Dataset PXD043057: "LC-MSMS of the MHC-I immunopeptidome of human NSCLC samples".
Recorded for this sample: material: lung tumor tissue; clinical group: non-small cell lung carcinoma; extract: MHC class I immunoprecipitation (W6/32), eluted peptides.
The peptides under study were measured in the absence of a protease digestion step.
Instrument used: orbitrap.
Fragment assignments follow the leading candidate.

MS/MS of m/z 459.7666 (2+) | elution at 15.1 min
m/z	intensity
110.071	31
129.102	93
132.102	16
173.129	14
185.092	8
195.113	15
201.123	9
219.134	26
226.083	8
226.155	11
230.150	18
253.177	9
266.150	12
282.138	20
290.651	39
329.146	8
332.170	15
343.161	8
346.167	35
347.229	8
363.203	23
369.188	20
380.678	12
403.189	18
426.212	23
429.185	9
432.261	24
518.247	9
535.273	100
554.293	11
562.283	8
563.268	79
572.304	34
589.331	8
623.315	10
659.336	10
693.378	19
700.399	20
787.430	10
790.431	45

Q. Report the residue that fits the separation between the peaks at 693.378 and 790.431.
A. The match is proline (P): gap 97.053, residue mass 97.053.

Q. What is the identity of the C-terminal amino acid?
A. The residue is leucine or isoleucine (L/I).

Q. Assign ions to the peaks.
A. 790.431 (y8); 572.304 (b6); 219.134 (y2); 700.399 (b7); 693.378 (y7); 132.102 (y1); 226.155 (b2); 554.293 (b6-H2O); 787.430 (b8); 201.123 (y2-H2O); 347.229 (y3); 343.161 (int. PSGT)

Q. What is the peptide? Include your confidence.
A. KPSGTTKSL (0.99)